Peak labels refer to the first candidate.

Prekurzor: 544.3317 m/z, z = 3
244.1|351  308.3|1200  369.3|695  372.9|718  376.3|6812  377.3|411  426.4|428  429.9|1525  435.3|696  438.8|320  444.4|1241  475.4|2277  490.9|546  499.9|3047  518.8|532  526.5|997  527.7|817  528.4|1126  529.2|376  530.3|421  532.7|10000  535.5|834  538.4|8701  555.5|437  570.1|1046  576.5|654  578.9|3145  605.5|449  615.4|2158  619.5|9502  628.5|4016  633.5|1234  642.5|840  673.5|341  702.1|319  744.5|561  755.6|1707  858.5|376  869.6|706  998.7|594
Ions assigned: 619.5 b10-H2O^2, 538.4 precursor-H2O^3, 376.3 y1, 628.5 b10^2, 578.9 b9^2, 499.9 b7^2, 475.4 y2, 615.4 y4-H2O, 755.6 b5, 429.9 y6-H2O^2, 444.4 b2, 633.5 y4, 528.4 b8^2, 570.1 b9-H2O^2, 642.5 b4, 372.9 y5-H2O^2, 869.6 b6, 435.3 b6^2, 369.3 b5-H2O^2, 576.5 y3, 998.7 b7, 744.5 y5-H2O, 490.9 b7-H2O^2, 377.3 y1+i, 858.5 y6-H2O, 438.8 y6^2
Putative IDs:
1. [+229.1629]-TIPTLNEGTVK[+229.1629] | 99%
Formula: C67[13C]8H129N15[15N]2O22
Calculated monoisotopic mass: 1629.9707 Da
Intensity explained: 76%
Backbone bonds with an ion: 8 of 10
Taxon: Homo sapiens

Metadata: Species of origin: Homo sapiens. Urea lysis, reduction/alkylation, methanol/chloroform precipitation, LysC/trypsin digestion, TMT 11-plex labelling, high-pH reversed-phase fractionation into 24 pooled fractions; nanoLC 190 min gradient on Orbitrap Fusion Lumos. Recorded for this sample: run type: fraction series; strain: Jurkat; material: cells; health: T-cell acute lymphoblastic leukemia cell line; time: 4 hours; tmt channels: vehicle (DMSO) x3, ALV1 1 µM, ALV2 1 µM; fraction: 19. Digested with trypsin. Spectra were recorded on Orbitrap Fusion Lumos using CID fragmentation. Low-resolution MS/MS; allow 0.5 m/z on fragment masses.